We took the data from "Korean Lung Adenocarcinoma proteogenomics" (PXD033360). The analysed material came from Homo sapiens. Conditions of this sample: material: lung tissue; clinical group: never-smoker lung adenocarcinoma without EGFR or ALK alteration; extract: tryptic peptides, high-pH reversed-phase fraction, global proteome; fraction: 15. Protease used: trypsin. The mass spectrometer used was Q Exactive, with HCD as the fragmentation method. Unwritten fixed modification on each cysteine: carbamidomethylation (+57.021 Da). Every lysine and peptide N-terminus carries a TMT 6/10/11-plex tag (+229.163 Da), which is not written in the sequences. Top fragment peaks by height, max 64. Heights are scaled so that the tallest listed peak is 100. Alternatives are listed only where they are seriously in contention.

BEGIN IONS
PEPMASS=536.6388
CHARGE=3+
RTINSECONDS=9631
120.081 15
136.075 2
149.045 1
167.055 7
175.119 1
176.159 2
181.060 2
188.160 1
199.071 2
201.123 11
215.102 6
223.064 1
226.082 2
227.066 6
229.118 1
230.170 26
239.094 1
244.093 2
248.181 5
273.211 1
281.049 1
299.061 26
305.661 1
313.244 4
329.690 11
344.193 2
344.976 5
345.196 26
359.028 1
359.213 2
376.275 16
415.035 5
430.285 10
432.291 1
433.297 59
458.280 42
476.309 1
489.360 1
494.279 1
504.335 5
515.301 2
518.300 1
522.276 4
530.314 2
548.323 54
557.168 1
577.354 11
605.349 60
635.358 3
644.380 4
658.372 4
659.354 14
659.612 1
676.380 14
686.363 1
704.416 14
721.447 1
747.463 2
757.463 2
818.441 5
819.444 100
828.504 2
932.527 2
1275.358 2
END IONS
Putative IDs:
* DLFVDIQDGK	99%
Modifications: only the fixed ones
Mass error: -1.6 ppm
Backbone bonds with an ion: 9 of 9
Protein: Calmin (CLMN, Q96JQ2)
Location: 57-66
Organism: Homo sapiens
Observed mass: 1606.895 Da
Peak annotations: 376.275: y_1, 433.297: y_2, 548.323: y_3, 676.380: y_4, 345.196: b_1, 458.280: b_2, 605.349: b_3, 704.416: b_4, 819.444: b_5, 932.527: b_6, 530.314: y_3-H2O, 658.372: y_4-H2O, 659.354: y_4-NH3, 329.690: y_4-H2O^2, 430.285: a_2, 577.354: a_3, 201.123: internal DI-CO, 215.102: internal VD, 229.118: internal DI, 244.093: internal QD, 120.081: immonium F, 230.170: whole tag
Probable co-eluting peptide: TAIELAYLGAK, charge 3, m/z 536.66; its peaks: 504.335: y_3, 644.380: b_4, 757.463: b_5, 828.504: b_6